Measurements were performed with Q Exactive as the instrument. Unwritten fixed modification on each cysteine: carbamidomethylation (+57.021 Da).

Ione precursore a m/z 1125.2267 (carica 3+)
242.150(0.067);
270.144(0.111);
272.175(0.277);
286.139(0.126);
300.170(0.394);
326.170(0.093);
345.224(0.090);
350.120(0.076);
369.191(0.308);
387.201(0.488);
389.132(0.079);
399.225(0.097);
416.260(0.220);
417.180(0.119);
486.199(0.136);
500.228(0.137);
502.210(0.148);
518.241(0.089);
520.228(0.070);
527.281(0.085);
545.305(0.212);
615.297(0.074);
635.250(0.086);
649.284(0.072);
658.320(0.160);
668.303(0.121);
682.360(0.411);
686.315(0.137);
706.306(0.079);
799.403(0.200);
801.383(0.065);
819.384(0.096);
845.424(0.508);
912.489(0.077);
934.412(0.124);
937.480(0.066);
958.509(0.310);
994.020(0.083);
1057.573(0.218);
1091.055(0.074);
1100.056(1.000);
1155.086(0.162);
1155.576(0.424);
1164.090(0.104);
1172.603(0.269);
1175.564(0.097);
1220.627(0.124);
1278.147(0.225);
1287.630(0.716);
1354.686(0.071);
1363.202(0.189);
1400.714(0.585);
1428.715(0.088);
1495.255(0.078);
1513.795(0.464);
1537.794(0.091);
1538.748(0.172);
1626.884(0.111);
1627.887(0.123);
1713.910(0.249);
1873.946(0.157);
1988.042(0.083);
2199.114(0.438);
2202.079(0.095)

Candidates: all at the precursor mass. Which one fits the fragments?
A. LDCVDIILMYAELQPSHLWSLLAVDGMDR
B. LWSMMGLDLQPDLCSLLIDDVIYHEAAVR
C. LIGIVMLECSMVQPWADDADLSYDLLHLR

Answer: B

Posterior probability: 0.99
Assigned peaks: 242.150 = LQ internal, 272.175 = a2, 286.139 = GLD internal, 300.170 = b2, 326.170 = PDL internal, 345.224 = y3, 350.120 = SMM internal, 369.191 = b3-H2O, 387.201 = b3, 399.225 = GLDL internal, 416.260 = y4, 417.180 = MGLD internal, 486.199 = PDLC internal, 500.228 = b4-H2O, 518.241 = b4, 545.305 = y5, 649.284 = b5, 682.360 = y6, 686.315 = PDLCSL internal, 706.306 = b6, 801.383 = b7-H2O, 819.384 = b7, 845.424 = y7, 934.412 = b8, 937.480 = y16^2, 958.509 = y8, 994.020 = y17^2, 1057.573 = y9, 1091.055 = y19-H2O^2, 1100.056 = y19^2, 1155.086 = y20-H2O^2, 1155.576 = y10-NH3, 1164.090 = y20^2, 1172.603 = y10, 1175.564 = b10, 1220.627 = y21^2, 1278.147 = y22^2, 1287.630 = y11, 1354.686 = y24-NH3^2, 1363.202 = y24^2, 1400.714 = y12, 1428.715 = y25^2, 1513.795 = y13, 1626.884 = y14, 1627.887 = y14 iso1, 1713.910 = y15, 1873.946 = y16, 2199.114 = y19, 2202.079 = b19